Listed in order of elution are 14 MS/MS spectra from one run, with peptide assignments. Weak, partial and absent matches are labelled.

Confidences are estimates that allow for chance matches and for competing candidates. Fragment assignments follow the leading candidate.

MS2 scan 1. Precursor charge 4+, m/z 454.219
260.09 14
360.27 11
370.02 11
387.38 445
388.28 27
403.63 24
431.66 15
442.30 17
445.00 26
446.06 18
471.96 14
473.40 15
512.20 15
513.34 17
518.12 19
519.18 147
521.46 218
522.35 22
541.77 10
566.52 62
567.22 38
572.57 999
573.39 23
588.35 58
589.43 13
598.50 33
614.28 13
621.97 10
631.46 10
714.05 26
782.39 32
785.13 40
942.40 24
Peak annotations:
588.35 → y5
387.38 → y7^2 +GK
445.00 → y8^2 +N[+0.9840]
598.50 → y11^2 +GSY
714.05 → y13^2 +AC[+57.0215]
519.18 → y14^3 +K
572.57 → y15^3 +C[+57.0215]
521.46 → b9^2
785.13 → b14^2
589.43 → y5 13C
Interpretation: VC[+57.0215]KAC[+57.0215]GSYN[+0.9840]GKDINVK
Reliability: probable

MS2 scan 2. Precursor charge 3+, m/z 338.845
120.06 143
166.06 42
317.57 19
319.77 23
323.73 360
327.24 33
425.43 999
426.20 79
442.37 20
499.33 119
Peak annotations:
166.06 → y1 +F
442.37 → y8^2
319.77 → b6^2
425.43 → b8^2 +PN
120.06 → imm F
Interpretation: MKAGIHPNF
Reliability: uncertain

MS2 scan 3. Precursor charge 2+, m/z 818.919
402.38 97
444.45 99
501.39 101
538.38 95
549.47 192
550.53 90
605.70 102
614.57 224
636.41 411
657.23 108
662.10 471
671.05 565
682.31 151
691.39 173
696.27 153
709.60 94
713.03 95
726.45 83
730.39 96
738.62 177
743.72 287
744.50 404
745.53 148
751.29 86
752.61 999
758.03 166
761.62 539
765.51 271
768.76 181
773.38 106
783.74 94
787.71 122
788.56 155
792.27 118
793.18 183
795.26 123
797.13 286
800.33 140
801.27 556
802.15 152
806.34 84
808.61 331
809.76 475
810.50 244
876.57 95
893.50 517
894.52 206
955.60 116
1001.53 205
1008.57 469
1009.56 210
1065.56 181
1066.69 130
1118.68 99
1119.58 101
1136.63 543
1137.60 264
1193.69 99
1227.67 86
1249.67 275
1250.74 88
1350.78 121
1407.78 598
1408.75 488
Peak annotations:
402.38 → y3 +LNR
549.47 → y4 +F
636.41 → y5 +S
765.51 → y6 +E
893.50 → y7 +Q
1008.57 → y8 +N[+0.9840]
1136.63 → y9 +Q
1249.67 → y10 +I
1350.78 → y11 +T
1407.78 → y12 +G
768.76 → y13^2 +K
501.39 → b5
744.50 → b7 +QN[+0.9840]
1001.53 → b9 +QE
1119.58 → y9-NH3
726.45 → b7-H2O
809.76 → precursor-H2O^2
550.53 → y4 13C
745.53 → b7 13C
894.52 → y7 13C
1009.56 → y8 13C
1137.60 → y9 13C
1250.74 → y10 13C
1408.75 → y12 13C
Interpretation: TKGTIQN[+0.9840]QESFLNR
Reliability: probable
Alternative assignments: TKGTIQNQ[+0.9840]ESFLNR - outside chance

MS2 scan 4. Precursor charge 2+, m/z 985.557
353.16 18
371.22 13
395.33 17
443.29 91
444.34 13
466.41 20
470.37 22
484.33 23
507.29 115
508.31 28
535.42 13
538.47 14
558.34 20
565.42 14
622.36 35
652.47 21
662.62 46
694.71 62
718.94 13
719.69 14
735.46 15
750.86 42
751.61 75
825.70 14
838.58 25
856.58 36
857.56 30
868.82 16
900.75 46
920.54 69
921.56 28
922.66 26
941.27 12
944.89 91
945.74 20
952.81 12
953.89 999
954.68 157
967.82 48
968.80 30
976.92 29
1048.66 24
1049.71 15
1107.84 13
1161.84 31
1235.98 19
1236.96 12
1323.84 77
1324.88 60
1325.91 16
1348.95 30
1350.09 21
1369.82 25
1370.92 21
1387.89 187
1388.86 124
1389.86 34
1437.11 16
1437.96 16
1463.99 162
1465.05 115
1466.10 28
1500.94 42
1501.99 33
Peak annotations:
507.29 → y5
622.36 → y6 +N[+0.9840]
735.46 → y7 +L
920.54 → y9 +GK
1048.66 → y10 +K
1161.84 → y11 +L
1387.89 → y13 +PE
694.71 → y13^2
1500.94 → y14 +L
900.75 → y17^2 +SLV
470.37 → b5
922.66 → b9
1348.95 → b13
1463.99 → b14 +N[+0.9840]
1369.82 → y13-H2O
662.62 → b7-H2O
652.47 → a7
508.31 → y5 13C
921.56 → y9 13C
1049.71 → y10 13C
1350.09 → b13 13C
1370.92 → y13-H2O 13C
1388.86 → y13 13C
1465.05 → b14 13C
1501.99 → y14 13C
Interpretation: AVSLVLPELKGKLN[+0.9840]GGAM[+15.9949]R
Reliability: secure

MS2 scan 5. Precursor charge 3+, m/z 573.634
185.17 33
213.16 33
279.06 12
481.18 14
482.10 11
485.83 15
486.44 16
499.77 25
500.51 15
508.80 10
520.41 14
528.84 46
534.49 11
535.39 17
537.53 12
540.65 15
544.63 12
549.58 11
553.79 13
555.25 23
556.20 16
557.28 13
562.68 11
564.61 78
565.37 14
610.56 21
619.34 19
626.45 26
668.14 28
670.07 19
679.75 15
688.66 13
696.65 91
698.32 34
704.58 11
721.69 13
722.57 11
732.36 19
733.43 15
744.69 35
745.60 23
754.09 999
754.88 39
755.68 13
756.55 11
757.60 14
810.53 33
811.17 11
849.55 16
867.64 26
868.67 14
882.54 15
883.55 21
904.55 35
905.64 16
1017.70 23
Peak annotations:
668.14 → y12^2
696.65 → y13^2 +G
754.09 → y14^2 +D
810.53 → y15^2 +I
213.16 → b2 +VI
185.17 → a2
Interpretation: VIDGNN[+0.9840]GLFVAMPSKR
Reliability: favoured
Alternative assignments: VIDGN[+0.9840]NGLFVAMPSKR - outside chance

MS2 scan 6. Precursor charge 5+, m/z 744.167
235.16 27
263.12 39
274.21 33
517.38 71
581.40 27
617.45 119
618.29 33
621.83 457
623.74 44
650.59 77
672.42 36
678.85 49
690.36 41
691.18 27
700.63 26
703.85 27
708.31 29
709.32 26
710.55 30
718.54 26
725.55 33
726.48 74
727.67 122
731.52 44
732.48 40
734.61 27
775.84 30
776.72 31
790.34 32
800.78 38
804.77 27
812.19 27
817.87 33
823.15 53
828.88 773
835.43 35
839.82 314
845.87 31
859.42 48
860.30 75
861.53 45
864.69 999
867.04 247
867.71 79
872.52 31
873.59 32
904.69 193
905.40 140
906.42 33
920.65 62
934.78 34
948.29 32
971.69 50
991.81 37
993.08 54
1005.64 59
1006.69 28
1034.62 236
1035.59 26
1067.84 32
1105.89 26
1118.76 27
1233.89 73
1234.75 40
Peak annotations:
274.21 → y2 +VR
517.38 → y4 +QD
859.42 → y7 +NEV
839.82 → y14^2
867.04 → y23^3
904.69 → y24^3 +L
263.12 → b2 +VY
690.36 → b6
1005.64 → b9 +ESV
1118.76 → b10 +L
617.45 → b11^2 +D
1034.62 → b28^3
235.16 → a2
828.88 → y22^3 or b16-H2O^2
1006.69 → b9 13C
Interpretation: VYVSLKESVLDPQGSAVQHALHSM[+15.9949]TYNEVQDVR picked at isotope +1
Reliability: uncertain
Alternative assignments: VYVSLKESVLDPQGSAVQHALHSM[+15.9949]TYN[+0.9840]EVQDVR - outside chance; VYVSLKESVLDPQGSAVQ[+0.9840]HALHSM[+15.9949]TYNEVQDVR - outside chance; VYVSLKESVLDPQ[+0.9840]GSAVQHALHSM[+15.9949]TYNEVQDVR - outside chance

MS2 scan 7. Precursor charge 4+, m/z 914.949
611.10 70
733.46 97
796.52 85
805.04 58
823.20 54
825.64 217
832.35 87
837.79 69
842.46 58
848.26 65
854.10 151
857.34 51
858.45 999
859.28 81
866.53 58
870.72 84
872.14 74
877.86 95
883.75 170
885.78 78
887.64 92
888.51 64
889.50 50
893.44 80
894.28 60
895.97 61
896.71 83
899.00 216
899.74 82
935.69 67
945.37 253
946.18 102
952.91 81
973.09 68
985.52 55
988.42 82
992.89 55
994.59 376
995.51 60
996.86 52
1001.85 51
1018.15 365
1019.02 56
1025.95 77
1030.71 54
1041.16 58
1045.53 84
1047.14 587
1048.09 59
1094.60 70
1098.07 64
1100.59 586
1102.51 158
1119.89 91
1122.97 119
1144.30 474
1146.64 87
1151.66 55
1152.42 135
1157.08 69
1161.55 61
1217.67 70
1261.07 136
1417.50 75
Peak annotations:
733.46 → y6
796.52 → y14^2
896.71 → y16^2 +Q[+0.9840]A
952.91 → y17^2 +I
988.42 → y18^2 +A
1102.51 → y20^2 +ID
1217.67 → y22^2 +MV
1261.07 → y23^2 +S
994.59 → y27^3
1018.15 → y28^3 +A
1047.14 → y29^3 +S
1100.59 → y30^3 +C[+57.0215]
1144.30 → y31^3 +M
887.64 → y16-H2O^2
1152.42 → y21^2 or b22-H2O^2
Interpretation: IIMC[+57.0215]SAM[+15.9949]GQQSMVIDAIQ[+0.9840]AGAKDFIVKPFQADR
Reliability: uncertain
Alternative assignments: IIMC[+57.0215]SAM[+15.9949]GQQSMVIDAIQAGAKDFIVKPFQADR picked at isotope +1 - outside chance; IIMC[+57.0215]SAM[+15.9949]GQ[+0.9840]QSMVIDAIQAGAKDFIVKPFQADR - outside chance; IIMC[+57.0215]SAM[+15.9949]GQQ[+0.9840]SMVIDAIQAGAKDFIVKPFQADR - outside chance

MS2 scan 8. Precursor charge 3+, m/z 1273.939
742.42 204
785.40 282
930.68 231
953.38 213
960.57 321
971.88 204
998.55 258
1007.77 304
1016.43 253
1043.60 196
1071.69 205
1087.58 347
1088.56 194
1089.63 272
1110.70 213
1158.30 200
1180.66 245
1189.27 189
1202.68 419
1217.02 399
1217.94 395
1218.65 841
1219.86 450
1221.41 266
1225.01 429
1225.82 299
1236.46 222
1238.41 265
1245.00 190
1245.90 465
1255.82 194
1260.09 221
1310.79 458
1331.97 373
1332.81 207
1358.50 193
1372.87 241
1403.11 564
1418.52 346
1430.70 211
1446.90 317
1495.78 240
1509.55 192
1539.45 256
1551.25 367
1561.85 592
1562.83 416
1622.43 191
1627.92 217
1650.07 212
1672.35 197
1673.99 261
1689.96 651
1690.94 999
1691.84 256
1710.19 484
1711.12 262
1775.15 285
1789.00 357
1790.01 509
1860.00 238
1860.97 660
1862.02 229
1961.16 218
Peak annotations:
960.57 → y8
1089.63 → y9 +E
1218.65 → y10 +E
1331.97 → y11 +I
1446.90 → y12 +D
1561.85 → y13 +D
1689.96 → y14 +Q
1789.00 → y15 +V
1860.00 → y16 +A
930.68 → y16^2
1225.01 → y22^2
1403.11 → y26^2
1710.19 → y31^2
1087.58 → b10
1202.68 → b11 +N[+0.9840]
1372.87 → b13 +GL
1961.16 → b19
1430.70 → b27^2
1071.69 → y9-H2O
998.55 → b9-H2O
1007.77 → b20-H2O^2
1236.46 → b24-H2O^2
1016.43 → b20^2 or b9
1088.56 → b10 13C
1332.81 → y11 13C
1562.83 → y13 13C
Interpretation: EQGSPKYLLAN[+0.9840]GLGSDTDIAVQDDIEEEESLDIVR
Reliability: uncertain
Alternative assignments: EQGSPKYLLANGLGSDTDIAVQ[+0.9840]DDIEEEESLDIVR - outside chance

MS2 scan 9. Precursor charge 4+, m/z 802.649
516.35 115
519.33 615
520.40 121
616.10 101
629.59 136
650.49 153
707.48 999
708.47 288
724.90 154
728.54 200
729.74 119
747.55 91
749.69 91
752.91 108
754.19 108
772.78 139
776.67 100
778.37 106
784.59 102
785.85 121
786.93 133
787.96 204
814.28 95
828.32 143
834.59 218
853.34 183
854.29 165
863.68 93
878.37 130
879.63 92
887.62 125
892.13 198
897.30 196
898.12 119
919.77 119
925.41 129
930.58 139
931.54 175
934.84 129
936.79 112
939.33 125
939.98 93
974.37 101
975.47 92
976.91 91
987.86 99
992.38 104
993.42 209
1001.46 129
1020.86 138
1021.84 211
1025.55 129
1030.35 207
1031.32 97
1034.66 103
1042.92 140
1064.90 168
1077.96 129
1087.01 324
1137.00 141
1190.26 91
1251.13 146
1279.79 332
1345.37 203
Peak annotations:
519.33 → y4
650.49 → y5 +M
707.48 → y6 +G
939.33 → y16^2
1190.26 → y21^2
516.35 → b5
629.59 → b6 +I
728.54 → b7 +V
930.58 → b9 +TT
974.37 → b18^2
1087.01 → b20^2 +LL
1251.13 → b23^2 +TQV
1279.79 → b24^2 +G
1345.37 → b25^2 +M
520.40 → y4 13C
708.47 → y6 13C
729.74 → b7 13C
Interpretation: GMDIVIVTTANTDEEAR[+0.9840]ELLTQVGMPFQK
Reliability: uncertain
Alternative assignments: GMDIVIVTTAN[+0.9840]TDEEARELLTQVGMPFQK - outside chance; GMDIVIVTTANTDEEARELLTQ[+0.9840]VGMPFQK - outside chance

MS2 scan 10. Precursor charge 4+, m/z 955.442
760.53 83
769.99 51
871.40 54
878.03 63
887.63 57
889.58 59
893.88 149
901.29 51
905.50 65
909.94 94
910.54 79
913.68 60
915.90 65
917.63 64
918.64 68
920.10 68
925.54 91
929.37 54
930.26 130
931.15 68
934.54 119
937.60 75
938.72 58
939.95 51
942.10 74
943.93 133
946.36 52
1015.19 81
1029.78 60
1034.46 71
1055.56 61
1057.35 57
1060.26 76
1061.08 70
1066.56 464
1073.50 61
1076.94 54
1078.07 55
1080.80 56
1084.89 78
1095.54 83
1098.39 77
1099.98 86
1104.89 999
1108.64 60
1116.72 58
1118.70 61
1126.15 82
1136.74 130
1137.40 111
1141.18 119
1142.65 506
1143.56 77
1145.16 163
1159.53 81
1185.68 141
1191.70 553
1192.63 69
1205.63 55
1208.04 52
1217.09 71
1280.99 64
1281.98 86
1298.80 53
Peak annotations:
1159.53 → y9
934.54 → y15^2
1066.56 → y27^3
1142.65 → y29^3 +ID
1191.70 → y30^3 +F
1095.54 → b10
1104.89 → b19^2 or y28^3
Interpretation: VFFIDGSN[+0.9840]DVNTYIHDLEKQPILIEWEEDHDS
Reliability: outside chance
Alternative assignments: VFFIDGSNDVNTYIHDLEKQPILIEWEEDHDS picked at isotope +1 - outside chance; VFFIDGSNDVN[+0.9840]TYIHDLEKQPILIEWEEDHDS - outside chance

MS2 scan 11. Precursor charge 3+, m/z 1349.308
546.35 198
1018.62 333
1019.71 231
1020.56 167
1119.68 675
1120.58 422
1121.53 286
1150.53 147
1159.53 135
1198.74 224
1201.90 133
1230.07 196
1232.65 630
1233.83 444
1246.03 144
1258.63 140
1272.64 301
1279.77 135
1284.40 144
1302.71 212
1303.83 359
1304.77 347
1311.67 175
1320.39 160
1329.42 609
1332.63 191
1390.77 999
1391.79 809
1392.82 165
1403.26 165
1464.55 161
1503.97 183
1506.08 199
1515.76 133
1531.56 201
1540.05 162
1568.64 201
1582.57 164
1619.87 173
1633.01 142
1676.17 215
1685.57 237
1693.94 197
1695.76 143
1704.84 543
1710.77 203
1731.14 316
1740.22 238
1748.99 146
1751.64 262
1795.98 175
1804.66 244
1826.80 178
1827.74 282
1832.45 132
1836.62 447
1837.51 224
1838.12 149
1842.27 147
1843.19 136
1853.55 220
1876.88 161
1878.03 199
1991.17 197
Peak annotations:
546.35 → y5
1018.62 → y9
1119.68 → y10 +T
1232.65 → y11 +L
1303.83 → y12 +A
1390.77 → y13 +S
1503.97 → y14 +I
1633.01 → y15 +E
1876.88 → y17 +Q[+0.9840]D
1198.74 → b12
1464.55 → b28^2
1506.08 → b29-H2O^2
1019.71 → y9 13C
1120.58 → y10 13C
1233.83 → y11 13C
1304.77 → y12 13C
1391.79 → y13 13C
1878.03 → y17 13C
Interpretation: ELVVQAGNTGTQDKATDLQSIQ[+0.9840]DEISALTDEIDGISNR
Reliability: outside chance
Alternative assignments: ELVVQAGNTGTQDKATDLQ[+0.9840]SIQDEISALTDEIDGISNR - outside chance; ELVVQAGNTGTQDKATDLQSIQDEISALTDEIDGISNR picked at isotope +1 - outside chance; ELVVQ[+0.9840]AGNTGTQDKATDLQSIQDEISALTDEIDGISNR - outside chance

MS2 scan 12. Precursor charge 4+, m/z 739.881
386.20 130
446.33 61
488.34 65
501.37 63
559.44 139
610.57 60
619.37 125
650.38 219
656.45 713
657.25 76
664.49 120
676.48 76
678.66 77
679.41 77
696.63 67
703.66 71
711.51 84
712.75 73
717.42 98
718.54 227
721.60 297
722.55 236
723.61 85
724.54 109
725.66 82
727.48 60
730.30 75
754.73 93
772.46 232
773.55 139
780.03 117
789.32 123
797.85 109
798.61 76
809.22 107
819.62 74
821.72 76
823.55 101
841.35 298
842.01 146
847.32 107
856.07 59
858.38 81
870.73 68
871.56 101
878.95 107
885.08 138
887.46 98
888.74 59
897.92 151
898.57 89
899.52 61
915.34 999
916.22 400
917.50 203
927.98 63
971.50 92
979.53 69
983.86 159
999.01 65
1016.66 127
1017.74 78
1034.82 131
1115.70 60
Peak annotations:
488.34 → y4
619.37 → y5 +M
718.54 → y6 +V
888.74 → y8 +VA
1016.66 → y10 +GA
999.01 → b20^2
1034.82 → b21^2 +A
772.46 → y7-NH3
789.32 → y7 or y23-H2O^3
773.55 → y7-NH3 13C
1017.74 → y10 13C
Interpretation: GGVIMDVINAEQAKIAEEAGAVAVMALER picked at isotope +1
Reliability: outside chance
Alternative assignments: GGVIMDVINAEQ[+0.9840]AKIAEEAGAVAVMALER - outside chance; GGVIMDVIN[+0.9840]AEQAKIAEEAGAVAVMALER - outside chance

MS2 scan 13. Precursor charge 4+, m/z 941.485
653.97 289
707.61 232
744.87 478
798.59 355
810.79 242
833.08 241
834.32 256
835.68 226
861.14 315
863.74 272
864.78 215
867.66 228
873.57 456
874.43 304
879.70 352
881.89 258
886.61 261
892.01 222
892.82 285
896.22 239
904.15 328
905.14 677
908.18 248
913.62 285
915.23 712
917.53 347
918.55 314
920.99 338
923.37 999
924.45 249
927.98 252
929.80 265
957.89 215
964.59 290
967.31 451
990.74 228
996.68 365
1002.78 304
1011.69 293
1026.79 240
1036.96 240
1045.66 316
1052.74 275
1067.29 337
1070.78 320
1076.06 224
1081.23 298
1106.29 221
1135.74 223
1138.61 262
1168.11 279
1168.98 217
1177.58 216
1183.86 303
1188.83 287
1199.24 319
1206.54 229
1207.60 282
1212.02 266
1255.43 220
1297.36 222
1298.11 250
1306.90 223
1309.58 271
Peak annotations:
873.57 → y8
1045.66 → y10 +TA
915.23 → y17^2
964.59 → y18^2 +V
874.43 → y8 13C
Interpretation: LNGGAMRVPTPNVSLVDLVAELNQEVTAEEVNAALK picked at isotope +1
Reliability: outside chance
Alternative assignments: LN[+0.9840]GGAMRVPTPNVSLVDLVAELNQEVTAEEVNAALK - outside chance; LNGGAMRVPTPNVSLVDLVAELNQ[+0.9840]EVTAEEVNAALK - outside chance; LNGGAMRVPTPNVSLVDLVAELN[+0.9840]QEVTAEEVNAALK - outside chance

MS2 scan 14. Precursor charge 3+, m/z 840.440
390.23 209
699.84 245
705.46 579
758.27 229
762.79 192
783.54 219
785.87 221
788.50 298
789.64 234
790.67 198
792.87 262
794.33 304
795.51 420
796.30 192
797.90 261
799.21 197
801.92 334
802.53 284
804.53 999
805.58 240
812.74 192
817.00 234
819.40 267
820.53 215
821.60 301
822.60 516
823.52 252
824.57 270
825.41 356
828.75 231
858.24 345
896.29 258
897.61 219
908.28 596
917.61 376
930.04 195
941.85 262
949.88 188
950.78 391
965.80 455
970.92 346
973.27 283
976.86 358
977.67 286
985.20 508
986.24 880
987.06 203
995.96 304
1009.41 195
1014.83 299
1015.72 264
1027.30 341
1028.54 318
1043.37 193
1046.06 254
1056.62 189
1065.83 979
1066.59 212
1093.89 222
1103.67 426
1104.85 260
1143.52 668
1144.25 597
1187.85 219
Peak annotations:
390.23 → y4
705.46 → y7 +DVT
804.53 → y8 +V
917.61 → y9 +I
1103.67 → y11 +GE
801.92 → b15^2
908.28 → b17^2 +IV
965.80 → b18^2 +D
1065.83 → b20^2 +VT
1143.52 → b22^2 +GV
1056.62 → b20-H2O^2
805.58 → y8 13C
1104.85 → y11 13C
Interpretation: EVGQEVKVEIFSAGEIVDVTGVSK
Reliability: probable

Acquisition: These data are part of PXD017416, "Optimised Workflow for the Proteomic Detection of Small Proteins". Sample source (organism): Bacillus subtilis subsp. subtilis str. 168. Cells sonicated; optional small-protein enrichment on 8.5 nm pore styrene-divinylbenzene resin; TCEP/iodoacetamide; digestion with trypsin, Lys-C or Arg-C (RapiGest in main experiment); C18 tips; nanoLC C18 20 cm; top20 CID on Orbitrap Elite or top10 HCD on Q Exactive. Proteins were subjected to digestion with trypsin. Fragmentation type: CID. Fragments were measured at unit resolution, so match them within 0.5 m/z.